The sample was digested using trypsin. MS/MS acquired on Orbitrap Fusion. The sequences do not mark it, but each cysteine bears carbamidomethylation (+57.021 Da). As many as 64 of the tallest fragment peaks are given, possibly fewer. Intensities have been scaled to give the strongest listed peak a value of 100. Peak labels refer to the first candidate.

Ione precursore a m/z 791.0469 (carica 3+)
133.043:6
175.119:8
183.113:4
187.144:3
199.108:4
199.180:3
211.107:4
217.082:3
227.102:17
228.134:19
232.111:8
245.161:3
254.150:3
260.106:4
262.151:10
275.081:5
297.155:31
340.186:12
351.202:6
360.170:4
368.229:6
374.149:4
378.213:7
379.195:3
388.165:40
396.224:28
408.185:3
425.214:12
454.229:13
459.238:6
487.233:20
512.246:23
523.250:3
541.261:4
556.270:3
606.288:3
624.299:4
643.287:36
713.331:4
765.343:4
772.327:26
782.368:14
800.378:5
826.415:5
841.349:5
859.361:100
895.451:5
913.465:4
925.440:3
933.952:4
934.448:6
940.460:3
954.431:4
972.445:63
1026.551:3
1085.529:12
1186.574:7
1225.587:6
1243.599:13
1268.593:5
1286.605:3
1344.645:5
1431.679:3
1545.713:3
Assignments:
ion	m/z
y7	859.361
y8	972.445
b3	388.165
y5	643.287
y6	772.327
y4	512.246
b4	487.233
b2	228.134
internal-PE	227.102
internal-PELN	454.229
y11	1243.599
y9	1085.529
y3	425.214
internal-PEL	340.186
y2	262.151
y1	175.119
internal-CV-CO	232.111
y10	1186.574
C(cam) immonium	133.043
y11-H2O	1225.587
a4	459.238
y17-NH3^2	934.448
y7-H2O	841.349
y12	1344.645
b12-H2O	1268.593
b7	826.415
internal-NC	275.081
internal-PE-CO	199.108
internal-PELNS	541.261
b2-NH3	211.107
a3	360.170
y17-H2O^2	933.952
internal-CV	260.106
y8-H2O	954.431
internal-NCV	374.149
b6	713.331
y13	1431.679
b8	940.460
b12	1286.605
y3-NH3	408.185
internal-SE	217.082
y14	1545.713
Plausible peptides:
1. LNCVPELNSTGTLLSEMSYSR - very high, 99%
Chemical formula: C99H163N27O36S2
Calculated mass: 2370.1195 Da
Precursor error: -0.3 ppm
Share of listed intensity explained: 78%
Bonds covered: 18 of 20
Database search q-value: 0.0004
Measured neutral mass: 2370.119 Da
Residues whose order the peaks leave open: L1-N2, P5-E6